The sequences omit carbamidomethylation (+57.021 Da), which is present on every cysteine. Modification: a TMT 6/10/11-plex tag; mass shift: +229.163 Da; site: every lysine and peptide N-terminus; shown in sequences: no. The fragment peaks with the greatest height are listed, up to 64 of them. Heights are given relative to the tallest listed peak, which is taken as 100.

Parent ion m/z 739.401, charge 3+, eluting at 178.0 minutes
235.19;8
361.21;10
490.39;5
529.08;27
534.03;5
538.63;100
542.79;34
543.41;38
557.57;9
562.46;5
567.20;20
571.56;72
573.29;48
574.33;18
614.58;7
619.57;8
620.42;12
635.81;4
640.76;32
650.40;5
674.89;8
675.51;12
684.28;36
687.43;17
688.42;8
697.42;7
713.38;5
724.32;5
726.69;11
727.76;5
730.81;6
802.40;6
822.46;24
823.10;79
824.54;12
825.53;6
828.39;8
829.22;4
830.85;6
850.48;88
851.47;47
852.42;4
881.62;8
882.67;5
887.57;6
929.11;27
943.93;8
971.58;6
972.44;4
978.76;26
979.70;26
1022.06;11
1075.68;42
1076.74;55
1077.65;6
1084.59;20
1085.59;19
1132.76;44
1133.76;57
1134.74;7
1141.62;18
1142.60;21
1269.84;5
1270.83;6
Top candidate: MPDGGYPHGPPGPLGLLGVR, confident, 99%
PTMs: only the fixed ones | Molecular formula: C98[13C]4H159N26[15N]O26S | Theoretical neutral mass: 2215.1775 Da | Explained intensity: 56% | Bonds covered: 13 of 19 | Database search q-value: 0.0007 | Organism: Homo sapiens | Precursor neutral mass: 2215.181 Da | Residues whose order the peaks leave open: P2-D3, P13-L14, G18-R20
Assigned peaks:
| m/z | ion |
|---|---|
| 361.21 | b1 |
| 538.63 | y11²⁺ |
| 542.79 | b8²⁺ |
| 557.57 | y5 |
| 567.20 | y12²⁺ |
| 571.56 | b9²⁺ |
| 573.29 | b3 |
| 574.33 | b3 M+1 |
| 614.58 | y6 |
| 684.28 | y14²⁺ |
| 687.43 | b5 |
| 688.42 | b5 M+1 |
| 822.46 | y17²⁺ or a6 |
| 824.54 | y8 |
| 825.53 | y8 M+1 |
| 850.48 | b6 |
| 851.47 | b6 M+1 |
| 881.62 | y9 |
| 882.67 | y9 M+1 |
| 943.93 | b17²⁺ |
| 978.76 | y10 |
| 1075.68 | y11 |
| 1084.59 | b8 |
| 1132.76 | y12 |
| 1141.62 | b9 |
| 1269.84 | y13 |

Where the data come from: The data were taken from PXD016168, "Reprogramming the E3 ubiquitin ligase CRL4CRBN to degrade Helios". The sample was obtained from Homo sapiens. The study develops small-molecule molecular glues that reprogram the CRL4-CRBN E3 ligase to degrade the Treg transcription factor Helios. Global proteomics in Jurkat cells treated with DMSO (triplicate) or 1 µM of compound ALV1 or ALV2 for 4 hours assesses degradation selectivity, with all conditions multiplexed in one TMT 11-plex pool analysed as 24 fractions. Experimental condition: run type: fraction series; strain: Jurkat; material: cells; health: T-cell acute lymphoblastic leukemia cell line; time: 4 hours; tmt channels: vehicle (DMSO) x3, ALV1 1 µM, ALV2 1 µM; fraction: 13. Proteins were digested with trypsin. The spectra come from Orbitrap Fusion Lumos, and fragmentation was by CID. Fragment m/z values are accurate only to about 0.5.